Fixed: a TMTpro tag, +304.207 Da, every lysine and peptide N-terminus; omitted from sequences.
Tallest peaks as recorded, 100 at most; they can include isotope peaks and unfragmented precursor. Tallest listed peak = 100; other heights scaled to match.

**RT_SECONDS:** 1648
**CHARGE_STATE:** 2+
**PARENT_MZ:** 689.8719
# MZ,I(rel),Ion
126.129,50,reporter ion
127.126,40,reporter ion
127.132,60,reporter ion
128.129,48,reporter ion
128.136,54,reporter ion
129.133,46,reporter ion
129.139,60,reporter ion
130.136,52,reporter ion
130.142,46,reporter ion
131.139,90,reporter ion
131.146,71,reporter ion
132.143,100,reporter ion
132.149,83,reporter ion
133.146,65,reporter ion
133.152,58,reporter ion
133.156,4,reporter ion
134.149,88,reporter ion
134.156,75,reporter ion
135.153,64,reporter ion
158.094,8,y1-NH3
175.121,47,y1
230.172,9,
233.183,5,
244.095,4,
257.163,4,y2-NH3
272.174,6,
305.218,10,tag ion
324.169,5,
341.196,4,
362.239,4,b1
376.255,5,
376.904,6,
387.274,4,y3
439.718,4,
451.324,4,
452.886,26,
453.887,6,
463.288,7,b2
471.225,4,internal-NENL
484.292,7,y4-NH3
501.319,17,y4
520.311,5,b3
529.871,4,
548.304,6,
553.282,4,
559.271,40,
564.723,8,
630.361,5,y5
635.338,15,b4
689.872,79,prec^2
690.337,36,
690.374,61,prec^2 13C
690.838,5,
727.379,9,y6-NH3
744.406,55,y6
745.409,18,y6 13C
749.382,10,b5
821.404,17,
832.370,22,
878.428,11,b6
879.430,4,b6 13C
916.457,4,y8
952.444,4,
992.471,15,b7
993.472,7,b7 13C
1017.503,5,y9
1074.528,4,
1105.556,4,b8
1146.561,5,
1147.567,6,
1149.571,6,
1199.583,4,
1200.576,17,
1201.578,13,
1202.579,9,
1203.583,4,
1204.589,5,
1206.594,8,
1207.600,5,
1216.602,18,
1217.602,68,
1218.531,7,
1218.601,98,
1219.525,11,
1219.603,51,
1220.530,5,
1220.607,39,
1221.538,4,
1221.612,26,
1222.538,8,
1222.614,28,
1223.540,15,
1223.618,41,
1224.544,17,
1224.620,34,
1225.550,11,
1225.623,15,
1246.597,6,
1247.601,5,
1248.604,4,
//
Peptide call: GTGDNENLVR
Certainty: 99%
Modified residues: only the fixed ones
Calculated monoisotopic mass: 1377.7173 Da
Mass error: +8.7 ppm
Intensity explained: 65%
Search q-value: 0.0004
Taxon: Mus musculus
Neutral mass: 1377.729 Da

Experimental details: Material from Mus musculus was analysed. Experimental condition: run type: fraction series; material: neocortex; fraction: basic pH fraction 30. Digestion: trypsin. Instrument = Orbitrap Exploris 480; fragmentation = HCD.